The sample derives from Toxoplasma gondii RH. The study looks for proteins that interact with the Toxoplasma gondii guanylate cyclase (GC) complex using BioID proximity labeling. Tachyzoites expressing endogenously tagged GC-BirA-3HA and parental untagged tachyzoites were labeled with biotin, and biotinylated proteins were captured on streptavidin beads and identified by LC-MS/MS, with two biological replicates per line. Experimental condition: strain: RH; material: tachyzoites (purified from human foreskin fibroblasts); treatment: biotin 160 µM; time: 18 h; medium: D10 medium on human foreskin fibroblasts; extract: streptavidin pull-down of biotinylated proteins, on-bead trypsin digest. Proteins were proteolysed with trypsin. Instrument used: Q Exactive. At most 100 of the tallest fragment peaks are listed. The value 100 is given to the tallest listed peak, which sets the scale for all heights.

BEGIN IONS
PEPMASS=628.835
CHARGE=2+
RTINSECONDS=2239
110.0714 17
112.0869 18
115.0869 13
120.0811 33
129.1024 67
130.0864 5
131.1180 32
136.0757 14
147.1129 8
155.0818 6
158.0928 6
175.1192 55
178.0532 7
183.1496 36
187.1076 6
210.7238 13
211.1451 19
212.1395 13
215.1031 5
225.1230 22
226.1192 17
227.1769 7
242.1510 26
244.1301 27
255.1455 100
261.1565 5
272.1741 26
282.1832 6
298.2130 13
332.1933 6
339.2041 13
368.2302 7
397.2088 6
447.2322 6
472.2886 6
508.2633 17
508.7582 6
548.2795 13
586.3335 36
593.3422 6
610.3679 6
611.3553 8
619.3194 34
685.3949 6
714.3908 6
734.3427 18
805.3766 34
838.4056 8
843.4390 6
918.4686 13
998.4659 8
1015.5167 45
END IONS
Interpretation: IQPLADATGSAGR
Estimated probability: 0.99
Not ruled out: -
Chemical formula: C52H89N17O19 | Share of listed intensity explained: 35% | Protein match: Putative nucleoporin FG repeat region protein (BN1205_098490, A0A125YJZ0) | Residues: 3963-3975 | Protein's organism: Toxoplasma gondii | Order taken from the database: I1-Q2, G9-G12
Annotated peaks: y1 = 175.1192; y11 = 1015.5167; y9 = 805.3766; y7 = 619.3194; b2 = 242.1510; b2-NH3 = 225.1230; y8 = 734.3427; imm(R-NH3) = 112.0869; y11 2+ = 508.2633; y10 = 918.4686; b3 = 339.2041; y6 = 548.2795; int(PLAD) = 397.2088; int(PLA) = 282.1832; y1-NH3 = 158.0928; y5 = 447.2322